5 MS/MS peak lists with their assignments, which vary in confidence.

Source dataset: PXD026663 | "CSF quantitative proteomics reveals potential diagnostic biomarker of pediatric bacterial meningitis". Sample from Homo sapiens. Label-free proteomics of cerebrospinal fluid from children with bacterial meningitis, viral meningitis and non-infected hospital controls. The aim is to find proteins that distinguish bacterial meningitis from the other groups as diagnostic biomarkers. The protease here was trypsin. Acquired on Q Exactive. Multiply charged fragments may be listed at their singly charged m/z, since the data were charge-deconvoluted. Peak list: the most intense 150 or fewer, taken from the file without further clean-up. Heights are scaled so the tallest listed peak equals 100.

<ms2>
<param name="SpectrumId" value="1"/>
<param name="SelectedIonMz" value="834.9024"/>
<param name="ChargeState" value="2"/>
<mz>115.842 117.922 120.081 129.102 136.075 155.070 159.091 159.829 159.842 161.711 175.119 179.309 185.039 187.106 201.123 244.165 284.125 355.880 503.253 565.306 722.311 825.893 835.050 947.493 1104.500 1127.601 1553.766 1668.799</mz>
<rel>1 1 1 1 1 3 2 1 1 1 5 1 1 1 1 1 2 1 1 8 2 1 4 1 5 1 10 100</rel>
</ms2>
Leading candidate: DVWGIEGPIDAAFTR and a sodium ion in place of a proton (+21.982 Da), position not fixed by the fragments, probability 0.40; alternatively another sequence or form, probability 0.60
Interpreted peaks: 1668.799 parent, 1553.766 y14, 565.306 y5, 175.119 y1, 1104.500 b10, 722.311 b6, 159.091 imm. W, 120.081 imm. F, 825.893 parent-H2O++, 947.493 y9, 187.106 a2

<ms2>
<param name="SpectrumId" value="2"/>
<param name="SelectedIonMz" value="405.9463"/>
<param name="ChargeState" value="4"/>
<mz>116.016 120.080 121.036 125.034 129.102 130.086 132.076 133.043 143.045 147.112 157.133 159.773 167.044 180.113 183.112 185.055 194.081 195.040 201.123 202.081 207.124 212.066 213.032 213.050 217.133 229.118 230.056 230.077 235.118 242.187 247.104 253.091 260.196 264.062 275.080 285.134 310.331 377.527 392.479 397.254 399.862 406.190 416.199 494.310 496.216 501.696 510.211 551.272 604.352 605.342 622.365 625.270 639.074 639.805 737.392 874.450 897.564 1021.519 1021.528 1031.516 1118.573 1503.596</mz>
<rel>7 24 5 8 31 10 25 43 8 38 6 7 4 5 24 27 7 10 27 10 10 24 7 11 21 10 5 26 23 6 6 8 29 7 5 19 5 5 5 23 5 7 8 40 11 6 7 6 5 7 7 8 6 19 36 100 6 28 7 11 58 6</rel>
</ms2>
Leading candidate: LDNC(+57.02)PFHDQPHLK, probability 0.99
Cleavages seen: 11 of 12
Interpreted peaks: 874.450 y7, 1118.573 y9, 133.043 imm. C(cam), 494.310 y4, 147.112 y1, 737.392 y6, 129.102 y1-H2O, 260.196 y2, 1021.519 y8, 201.123 a2, 230.077 int DN, 120.080 imm. F, 397.254 y3, 235.118 int PH, 285.134 int FH, 639.805 y10++, 130.086 y1-NH3, 202.081 int DN-CO, 229.118 b2, 207.124 int PH-CO, 625.270 int PFHDQ, 253.091 int HD, 605.342 y5-NH3, 622.365 y5, 242.187 y2-H2O, 551.272 y9-NH3++, 275.080 int NC(+57.02)

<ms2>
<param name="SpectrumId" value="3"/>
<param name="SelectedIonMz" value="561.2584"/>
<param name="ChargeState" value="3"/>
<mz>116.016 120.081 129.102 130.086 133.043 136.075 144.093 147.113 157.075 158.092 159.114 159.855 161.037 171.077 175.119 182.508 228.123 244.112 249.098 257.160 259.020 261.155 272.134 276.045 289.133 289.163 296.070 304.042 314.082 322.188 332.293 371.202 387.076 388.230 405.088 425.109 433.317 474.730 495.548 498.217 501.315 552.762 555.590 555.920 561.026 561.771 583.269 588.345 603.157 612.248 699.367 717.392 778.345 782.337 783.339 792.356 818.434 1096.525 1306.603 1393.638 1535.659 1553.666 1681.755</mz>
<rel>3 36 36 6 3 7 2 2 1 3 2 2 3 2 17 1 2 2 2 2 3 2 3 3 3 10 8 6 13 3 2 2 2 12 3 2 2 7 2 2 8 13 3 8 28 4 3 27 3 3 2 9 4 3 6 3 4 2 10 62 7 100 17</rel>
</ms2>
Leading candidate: none found

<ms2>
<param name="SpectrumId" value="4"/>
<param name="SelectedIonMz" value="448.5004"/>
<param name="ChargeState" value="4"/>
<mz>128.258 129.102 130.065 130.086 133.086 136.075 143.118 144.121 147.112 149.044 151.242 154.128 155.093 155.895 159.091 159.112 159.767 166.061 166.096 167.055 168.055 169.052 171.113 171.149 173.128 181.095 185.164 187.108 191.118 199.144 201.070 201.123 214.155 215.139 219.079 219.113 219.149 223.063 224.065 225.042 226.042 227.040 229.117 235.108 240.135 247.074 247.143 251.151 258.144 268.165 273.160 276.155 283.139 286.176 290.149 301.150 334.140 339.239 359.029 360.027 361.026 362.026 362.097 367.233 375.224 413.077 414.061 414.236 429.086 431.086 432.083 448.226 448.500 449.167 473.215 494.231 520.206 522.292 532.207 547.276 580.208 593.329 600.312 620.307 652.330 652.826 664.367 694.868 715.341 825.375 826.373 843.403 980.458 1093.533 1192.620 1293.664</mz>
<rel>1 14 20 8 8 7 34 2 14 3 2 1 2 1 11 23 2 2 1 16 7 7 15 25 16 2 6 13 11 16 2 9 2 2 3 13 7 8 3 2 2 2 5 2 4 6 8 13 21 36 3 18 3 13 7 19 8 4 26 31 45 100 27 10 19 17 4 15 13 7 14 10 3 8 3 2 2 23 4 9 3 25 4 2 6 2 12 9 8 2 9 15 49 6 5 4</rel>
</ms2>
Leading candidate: VVSVLTVLHQDWLN(-17.03)GK, probability 0.55; alternatively another sequence or form, probability 0.45
Interpreted peaks: 980.458 y8, 268.165 b3-H2O, 171.149 a2, 301.150 y3, 199.144 b2, 414.236 y4, 843.403 y7, 129.102 y1-H2O, 147.112 y1, 286.176 b3, 187.108 y2-NH3, 159.091 imm. W, 367.233 b4-H2O, 694.868 y12-H2O++, 547.276 y9++, 826.373 y7-NH3, 715.341 y6, 130.086 y1-NH3, 1093.533 y9, 1192.620 y10, 1293.664 y11, 600.312 y5, 283.139 y3-H2O, 448.500 parent++++

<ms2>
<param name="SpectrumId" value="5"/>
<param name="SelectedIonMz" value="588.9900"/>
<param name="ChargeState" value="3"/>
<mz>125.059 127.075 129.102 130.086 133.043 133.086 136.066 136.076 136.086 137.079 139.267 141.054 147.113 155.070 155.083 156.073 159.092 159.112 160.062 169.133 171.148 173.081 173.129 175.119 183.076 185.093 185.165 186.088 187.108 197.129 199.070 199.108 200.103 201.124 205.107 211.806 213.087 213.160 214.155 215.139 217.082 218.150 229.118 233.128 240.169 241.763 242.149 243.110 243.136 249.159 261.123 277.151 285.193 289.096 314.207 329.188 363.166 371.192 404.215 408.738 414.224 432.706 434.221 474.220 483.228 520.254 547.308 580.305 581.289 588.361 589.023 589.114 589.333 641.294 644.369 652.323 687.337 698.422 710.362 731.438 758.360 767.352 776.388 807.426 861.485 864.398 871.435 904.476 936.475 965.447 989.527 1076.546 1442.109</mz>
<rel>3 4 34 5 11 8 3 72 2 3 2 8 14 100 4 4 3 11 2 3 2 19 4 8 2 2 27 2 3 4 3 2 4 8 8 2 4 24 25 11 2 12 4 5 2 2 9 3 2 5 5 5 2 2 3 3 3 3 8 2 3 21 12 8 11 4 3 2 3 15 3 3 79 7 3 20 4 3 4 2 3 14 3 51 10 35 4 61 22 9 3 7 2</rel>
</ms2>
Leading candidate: (+57.02)-VKVTVNYPPYISEAK, probability 0.65; alternatively VK(+57.02)VTVNYPPYISEAK, probability 0.05; alternatively another sequence or form, probability 0.30
Interpreted peaks for the first candidate: 136.076 imm. Y, 904.476 y8, 807.426 y7, 129.102 a1, 147.113 y1, 434.221 y4, 218.150 y2, 861.485 b7, 404.215 y7++, 201.124 y2-NH3, 130.086 y1-NH3, 687.337 int PPYISE, 710.362 y6, 547.308 y5, 698.422 b6, 137.079 imm. Y isotope, 285.193 b2